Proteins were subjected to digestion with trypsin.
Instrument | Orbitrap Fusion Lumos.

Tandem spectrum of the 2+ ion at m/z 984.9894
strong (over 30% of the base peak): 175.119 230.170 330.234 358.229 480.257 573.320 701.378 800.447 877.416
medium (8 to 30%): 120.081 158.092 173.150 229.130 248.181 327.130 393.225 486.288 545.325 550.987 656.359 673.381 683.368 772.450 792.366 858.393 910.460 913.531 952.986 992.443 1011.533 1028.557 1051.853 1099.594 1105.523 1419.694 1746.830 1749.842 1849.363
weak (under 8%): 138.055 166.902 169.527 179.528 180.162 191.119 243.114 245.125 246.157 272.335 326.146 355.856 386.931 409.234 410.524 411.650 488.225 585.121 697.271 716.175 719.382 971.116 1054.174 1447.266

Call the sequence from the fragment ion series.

The neutral mass calculated from the precursor m/z 984.9894 and charge 2+ is 1967.964 Da.

From a start of water plus a proton (19.018), the y ions read from the C-terminal end:
y1 175.119: +156.101 = R
y2 246.157: +71.038 = A
y3 393.225: +147.068 = F
y4 480.257: +87.032 = S
From the final y ion to the full peptide (MH+): 1488.71 = residues not identified by this step

b series, N-terminal residue first, counted from a proton (1.007):
b1 358.229: +357.222 = Q with the terminal +229.16
b2 486.288: +128.059 = Q
b3 573.320: +87.032 = S
b4 701.378: +128.058 = Q
b5 800.447: +99.069 = V
b6 913.531: +113.084 = L/I
b7 1028.557: +115.026 = D
b8 1099.594: +71.037 = A

Given the precursor mass, the b ion at 1099.594 and the y ion at 480.257 break bonds that are 390.13 apart: residues not identified by this step

Partial sequence: (+229.16)-QQSQVLDA[390.13 Da]SFAR. Leu and Ile weigh the same, so both are written L.

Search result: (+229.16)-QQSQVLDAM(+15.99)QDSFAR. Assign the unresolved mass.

Gap 390.13 -> M(+15.99)QD (390.121)
Its calculated mass is 1967.957 Da, and the precursor gives 1967.964.

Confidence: almost certain
Interpreted peaks: [(120.08, "imm(F)"), (158.09, "y1-NH3"), (175.12, "y1"), (229.13, "y2-NH3"), (230.17, "cleaved tag"), (246.16, "y2"), (330.23, "a1"), (358.23, "b1"), (393.23, "y3"), (480.26, "y4"), (486.29, "b2"), (545.33, "a3"), (573.32, "b3"), (673.38, "a4"), (683.37, "b4-H2O"), (701.38, "b4"), (772.45, "a5"), (800.45, "b5"), (877.42, "y8-CH4SO"), (913.53, "b6"), (952.99, "p-CH4SO^2"), (992.44, "y9-CH4SO"), (1011.53, "b7-NH3"), (1028.56, "b7"), (1099.59, "b8"), (1105.52, "y10-CH4SO"), (1419.69, "y13-CH4SO")]